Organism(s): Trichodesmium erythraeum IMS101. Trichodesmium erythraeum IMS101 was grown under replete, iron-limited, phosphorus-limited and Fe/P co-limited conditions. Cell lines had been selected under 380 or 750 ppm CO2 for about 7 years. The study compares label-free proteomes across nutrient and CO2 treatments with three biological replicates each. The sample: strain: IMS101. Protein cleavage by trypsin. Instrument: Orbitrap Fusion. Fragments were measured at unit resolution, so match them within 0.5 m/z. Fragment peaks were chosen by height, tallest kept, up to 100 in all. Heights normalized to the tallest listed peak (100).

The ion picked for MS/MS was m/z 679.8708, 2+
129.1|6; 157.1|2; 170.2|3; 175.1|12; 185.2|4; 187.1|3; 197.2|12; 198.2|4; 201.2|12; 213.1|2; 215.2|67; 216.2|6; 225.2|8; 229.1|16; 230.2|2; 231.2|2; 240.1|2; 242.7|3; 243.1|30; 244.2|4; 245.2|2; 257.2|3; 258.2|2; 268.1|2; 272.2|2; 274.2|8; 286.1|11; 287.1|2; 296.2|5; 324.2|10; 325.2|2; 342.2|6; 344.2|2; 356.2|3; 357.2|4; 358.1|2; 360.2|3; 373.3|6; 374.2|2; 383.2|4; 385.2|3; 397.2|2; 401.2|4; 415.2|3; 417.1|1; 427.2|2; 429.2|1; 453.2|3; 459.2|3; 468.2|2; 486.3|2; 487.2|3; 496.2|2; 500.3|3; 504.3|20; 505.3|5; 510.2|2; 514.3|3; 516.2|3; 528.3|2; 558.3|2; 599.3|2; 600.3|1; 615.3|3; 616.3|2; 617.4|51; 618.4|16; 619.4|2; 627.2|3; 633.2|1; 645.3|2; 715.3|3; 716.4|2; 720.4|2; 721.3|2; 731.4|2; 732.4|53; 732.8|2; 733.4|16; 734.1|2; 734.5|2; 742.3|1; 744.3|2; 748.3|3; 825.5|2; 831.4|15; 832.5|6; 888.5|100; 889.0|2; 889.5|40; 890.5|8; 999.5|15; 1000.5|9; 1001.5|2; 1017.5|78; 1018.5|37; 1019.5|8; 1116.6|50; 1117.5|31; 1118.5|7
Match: EIVEGVDIMVVR (almost certain)
Mass error: -0.4 ppm
Share of listed intensity explained: 70%
Species: Trichodesmium erythraeum
Precursor neutral mass: 1357.727 Da
Residues whose order the peaks leave open: none
Fragment annotation: 157.1: y1-H2O, 175.1: y1, 215.2: a2, 225.2: b2-H2O, 243.1: b2, 257.2: y2-NH3, 274.2: y2, 324.2: b3-H2O, 342.2: b3, 356.2: y3-NH3, 373.3: y3, 374.2: y3 isotope, 453.2: b4-H2O, 487.2: y4-NH3, 500.3: a5, 504.3: y4, 505.3: y4 isotope, 510.2: b5-H2O, 528.3: b5, 615.3: y11++, 617.4: y5, 618.4: y5 isotope, 715.3: y6-NH3, 732.4: y6, 831.4: y7, 832.5: y7 isotope, 888.5: y8, 999.5: y9-H2O, 1017.5: y9, 1018.5: y9 isotope, 1116.6: y10, 1117.5: y10 isotope